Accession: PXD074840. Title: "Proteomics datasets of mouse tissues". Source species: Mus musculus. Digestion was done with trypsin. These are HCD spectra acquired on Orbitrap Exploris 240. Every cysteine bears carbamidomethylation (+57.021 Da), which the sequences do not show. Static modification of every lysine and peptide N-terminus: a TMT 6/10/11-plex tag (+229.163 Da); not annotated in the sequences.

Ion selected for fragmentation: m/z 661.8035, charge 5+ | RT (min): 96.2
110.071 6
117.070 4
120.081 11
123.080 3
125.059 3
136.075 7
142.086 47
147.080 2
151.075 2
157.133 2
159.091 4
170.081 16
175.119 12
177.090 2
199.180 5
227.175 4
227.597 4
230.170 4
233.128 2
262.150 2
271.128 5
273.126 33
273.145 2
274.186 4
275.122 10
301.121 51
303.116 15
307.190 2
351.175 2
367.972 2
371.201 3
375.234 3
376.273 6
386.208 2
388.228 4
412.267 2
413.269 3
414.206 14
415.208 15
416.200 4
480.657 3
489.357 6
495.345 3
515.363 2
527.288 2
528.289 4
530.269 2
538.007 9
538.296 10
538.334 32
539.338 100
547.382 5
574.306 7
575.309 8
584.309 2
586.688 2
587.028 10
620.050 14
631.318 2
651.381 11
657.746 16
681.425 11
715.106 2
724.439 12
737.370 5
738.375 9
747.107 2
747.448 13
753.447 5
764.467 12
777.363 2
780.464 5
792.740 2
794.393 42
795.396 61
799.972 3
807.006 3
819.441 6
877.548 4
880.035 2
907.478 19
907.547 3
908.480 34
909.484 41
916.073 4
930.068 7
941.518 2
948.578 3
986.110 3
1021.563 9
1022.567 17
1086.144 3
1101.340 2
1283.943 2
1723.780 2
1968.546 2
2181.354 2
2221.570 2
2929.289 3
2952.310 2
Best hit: KVPALKDGDFVLAESVAILLYLSR
Posterior probability: 0.98
Runners-up: none found
Modifications: only the fixed ones | Elemental formula: C146[13C]12H261N32[15N]3O40 | Error: +1.0 ppm | Backbone bonds with an ion: 16 of 23 | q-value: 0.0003 | Neutral mass: 3303.981 Da
Assigned peaks:
175.119 y1
262.150 y2
375.234 y3
538.296 y4
651.381 y5
764.467 y6
877.548 y7
948.578 y8
724.439 y13²⁺
480.657 b7³⁺
538.007 b9³⁺
880.035 b10²⁺
587.028 b10³⁺
620.050 b11³⁺
986.110 b12²⁺
657.746 b12³⁺
681.425 b13³⁺
1086.144 b14²⁺
753.447 b15³⁺
747.448 y6-NH3
120.081 imm(F)
136.075 imm(Y)
230.170 intact tag